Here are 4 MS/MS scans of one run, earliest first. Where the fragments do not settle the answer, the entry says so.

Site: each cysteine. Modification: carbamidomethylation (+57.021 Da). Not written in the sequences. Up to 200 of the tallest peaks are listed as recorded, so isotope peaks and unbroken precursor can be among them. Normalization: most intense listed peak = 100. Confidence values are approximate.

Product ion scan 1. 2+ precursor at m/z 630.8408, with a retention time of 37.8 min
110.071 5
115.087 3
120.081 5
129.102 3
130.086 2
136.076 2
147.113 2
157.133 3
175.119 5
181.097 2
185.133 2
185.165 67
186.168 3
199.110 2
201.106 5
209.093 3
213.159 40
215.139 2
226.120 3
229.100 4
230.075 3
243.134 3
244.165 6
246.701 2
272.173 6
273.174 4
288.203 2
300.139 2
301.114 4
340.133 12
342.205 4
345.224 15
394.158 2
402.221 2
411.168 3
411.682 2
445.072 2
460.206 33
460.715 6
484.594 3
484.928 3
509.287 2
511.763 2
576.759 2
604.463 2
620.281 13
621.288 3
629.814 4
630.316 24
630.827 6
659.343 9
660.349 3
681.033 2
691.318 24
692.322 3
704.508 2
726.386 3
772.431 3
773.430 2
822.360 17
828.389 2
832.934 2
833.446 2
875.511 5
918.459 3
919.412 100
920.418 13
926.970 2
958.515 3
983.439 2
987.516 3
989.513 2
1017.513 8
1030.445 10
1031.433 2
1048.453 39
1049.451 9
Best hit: no peptide assigned

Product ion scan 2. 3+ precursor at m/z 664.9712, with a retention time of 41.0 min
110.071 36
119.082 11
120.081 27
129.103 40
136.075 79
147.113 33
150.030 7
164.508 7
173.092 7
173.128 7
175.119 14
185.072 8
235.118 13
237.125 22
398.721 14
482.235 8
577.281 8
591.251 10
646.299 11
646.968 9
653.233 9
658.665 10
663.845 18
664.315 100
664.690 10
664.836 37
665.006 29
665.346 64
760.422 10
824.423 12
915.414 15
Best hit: none found

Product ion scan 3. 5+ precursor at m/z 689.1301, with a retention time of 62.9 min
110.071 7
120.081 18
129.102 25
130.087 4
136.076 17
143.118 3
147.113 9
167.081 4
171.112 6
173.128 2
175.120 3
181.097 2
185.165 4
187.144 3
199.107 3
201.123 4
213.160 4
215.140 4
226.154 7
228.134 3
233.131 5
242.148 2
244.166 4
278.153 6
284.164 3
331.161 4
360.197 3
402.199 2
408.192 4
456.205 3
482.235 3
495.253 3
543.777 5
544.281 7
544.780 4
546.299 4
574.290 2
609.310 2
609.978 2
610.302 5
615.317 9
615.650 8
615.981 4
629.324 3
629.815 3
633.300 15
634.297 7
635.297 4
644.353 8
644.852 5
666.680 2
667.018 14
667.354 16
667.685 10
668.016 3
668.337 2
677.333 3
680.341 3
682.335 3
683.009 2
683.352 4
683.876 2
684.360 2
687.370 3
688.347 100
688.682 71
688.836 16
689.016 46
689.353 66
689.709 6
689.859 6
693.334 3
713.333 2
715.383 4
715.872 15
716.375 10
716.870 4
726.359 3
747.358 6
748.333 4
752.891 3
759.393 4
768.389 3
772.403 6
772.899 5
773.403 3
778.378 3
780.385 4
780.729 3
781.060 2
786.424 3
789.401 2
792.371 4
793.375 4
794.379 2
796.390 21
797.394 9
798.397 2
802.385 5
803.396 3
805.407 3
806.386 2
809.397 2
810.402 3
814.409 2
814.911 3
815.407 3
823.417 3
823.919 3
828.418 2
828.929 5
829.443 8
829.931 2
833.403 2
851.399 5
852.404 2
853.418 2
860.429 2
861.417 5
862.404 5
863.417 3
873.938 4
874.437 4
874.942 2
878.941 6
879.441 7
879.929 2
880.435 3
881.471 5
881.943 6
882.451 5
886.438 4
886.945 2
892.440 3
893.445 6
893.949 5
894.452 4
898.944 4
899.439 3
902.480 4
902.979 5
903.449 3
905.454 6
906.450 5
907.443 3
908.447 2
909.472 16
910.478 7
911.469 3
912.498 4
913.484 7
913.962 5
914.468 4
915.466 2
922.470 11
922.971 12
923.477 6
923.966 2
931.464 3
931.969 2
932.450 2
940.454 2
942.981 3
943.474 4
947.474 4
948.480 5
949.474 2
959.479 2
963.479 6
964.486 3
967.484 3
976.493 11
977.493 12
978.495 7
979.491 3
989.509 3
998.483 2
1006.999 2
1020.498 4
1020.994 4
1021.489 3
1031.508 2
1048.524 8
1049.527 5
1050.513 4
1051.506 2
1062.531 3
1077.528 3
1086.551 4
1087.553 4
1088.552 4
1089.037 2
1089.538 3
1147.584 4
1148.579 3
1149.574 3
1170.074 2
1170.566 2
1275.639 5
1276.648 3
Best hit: not identified

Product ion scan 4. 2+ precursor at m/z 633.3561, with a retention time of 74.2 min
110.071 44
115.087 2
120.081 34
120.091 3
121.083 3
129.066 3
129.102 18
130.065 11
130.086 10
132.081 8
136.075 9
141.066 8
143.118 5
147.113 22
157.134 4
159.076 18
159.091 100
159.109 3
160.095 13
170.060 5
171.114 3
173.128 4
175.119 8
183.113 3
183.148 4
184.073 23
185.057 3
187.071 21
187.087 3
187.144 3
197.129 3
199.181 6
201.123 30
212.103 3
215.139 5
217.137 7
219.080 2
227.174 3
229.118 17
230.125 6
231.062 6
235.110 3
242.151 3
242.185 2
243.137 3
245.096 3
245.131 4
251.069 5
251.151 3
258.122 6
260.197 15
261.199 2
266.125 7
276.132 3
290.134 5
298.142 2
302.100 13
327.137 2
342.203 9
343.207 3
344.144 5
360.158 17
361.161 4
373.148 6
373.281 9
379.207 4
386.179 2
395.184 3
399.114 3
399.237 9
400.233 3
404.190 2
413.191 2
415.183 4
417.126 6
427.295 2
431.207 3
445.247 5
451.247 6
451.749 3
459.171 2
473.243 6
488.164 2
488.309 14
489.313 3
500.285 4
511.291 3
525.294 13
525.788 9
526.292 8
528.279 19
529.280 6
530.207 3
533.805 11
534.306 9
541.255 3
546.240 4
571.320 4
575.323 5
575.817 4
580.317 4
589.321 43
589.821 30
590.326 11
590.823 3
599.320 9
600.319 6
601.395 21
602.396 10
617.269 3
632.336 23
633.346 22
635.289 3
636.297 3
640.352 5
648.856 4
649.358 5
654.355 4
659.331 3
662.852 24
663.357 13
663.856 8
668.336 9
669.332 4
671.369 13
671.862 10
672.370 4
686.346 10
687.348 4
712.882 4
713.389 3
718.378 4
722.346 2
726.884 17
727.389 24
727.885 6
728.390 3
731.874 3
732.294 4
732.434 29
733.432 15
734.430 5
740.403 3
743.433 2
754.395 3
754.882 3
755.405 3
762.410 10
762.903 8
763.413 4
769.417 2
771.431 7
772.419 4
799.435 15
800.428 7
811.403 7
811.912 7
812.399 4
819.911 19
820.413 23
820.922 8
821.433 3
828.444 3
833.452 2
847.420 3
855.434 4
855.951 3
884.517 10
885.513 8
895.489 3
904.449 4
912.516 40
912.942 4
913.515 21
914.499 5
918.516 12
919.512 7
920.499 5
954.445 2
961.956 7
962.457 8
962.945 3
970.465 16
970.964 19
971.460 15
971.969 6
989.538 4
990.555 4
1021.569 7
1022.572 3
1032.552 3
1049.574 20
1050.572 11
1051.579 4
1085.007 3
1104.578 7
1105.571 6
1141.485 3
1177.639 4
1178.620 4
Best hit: none found

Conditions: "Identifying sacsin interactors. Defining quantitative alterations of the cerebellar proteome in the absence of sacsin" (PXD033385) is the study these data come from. Organisms in this study: Homo sapiens and Mus musculus. The sample: strain: C57BL/6; material: cerebellum; genotype: Sacs knockout; extract: whole tissue lysate (8 M urea); method: Orbitrap Exploris 480. Proteins were digested with trypsin. Precursor fragmentation: HCD.